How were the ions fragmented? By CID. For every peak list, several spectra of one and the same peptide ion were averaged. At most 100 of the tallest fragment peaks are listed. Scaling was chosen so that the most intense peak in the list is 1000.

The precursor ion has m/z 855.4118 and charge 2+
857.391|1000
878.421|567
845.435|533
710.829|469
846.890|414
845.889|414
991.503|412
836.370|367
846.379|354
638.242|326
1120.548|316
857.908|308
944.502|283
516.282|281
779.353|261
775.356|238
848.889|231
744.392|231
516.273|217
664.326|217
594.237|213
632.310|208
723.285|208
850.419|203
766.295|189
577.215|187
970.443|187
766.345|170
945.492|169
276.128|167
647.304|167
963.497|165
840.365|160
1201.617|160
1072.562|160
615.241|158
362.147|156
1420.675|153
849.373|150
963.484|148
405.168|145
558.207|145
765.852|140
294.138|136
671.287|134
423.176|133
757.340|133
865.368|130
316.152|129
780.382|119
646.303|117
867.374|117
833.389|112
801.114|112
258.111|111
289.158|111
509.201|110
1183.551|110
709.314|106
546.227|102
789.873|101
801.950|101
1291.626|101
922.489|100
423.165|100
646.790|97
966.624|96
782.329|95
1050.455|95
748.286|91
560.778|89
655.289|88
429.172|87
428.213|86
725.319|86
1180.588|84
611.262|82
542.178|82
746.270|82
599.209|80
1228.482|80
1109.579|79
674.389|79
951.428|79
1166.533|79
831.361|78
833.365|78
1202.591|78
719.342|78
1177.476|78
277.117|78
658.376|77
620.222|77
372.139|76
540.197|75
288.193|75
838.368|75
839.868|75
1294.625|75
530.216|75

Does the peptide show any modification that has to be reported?
No.

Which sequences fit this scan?
MTFEEQVTDININR
Conf.: very high, 99%

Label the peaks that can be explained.
289.158	y2
516.282	y4
744.392	y6
845.435	y7
944.502	y8
1072.562	y9
1201.617	y10
789.873	y13 2+
509.201	b4
638.242	b5
766.295	b6
865.368	b7
362.147	b3-H2O
620.222	b5-H2O
748.286	b6-H2O
1177.476	b10-NH3
846.890	prec-NH3 2+
316.152	int VTD
945.492	y8 M+1

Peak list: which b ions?
b4, b5, b6 and b7.

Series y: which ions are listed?
y2, y4, y6, y7, y8, y9, y10 and y13.

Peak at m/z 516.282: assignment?
m/z 516.282, ion y4, the last 4 residues (NINR), charge 1+.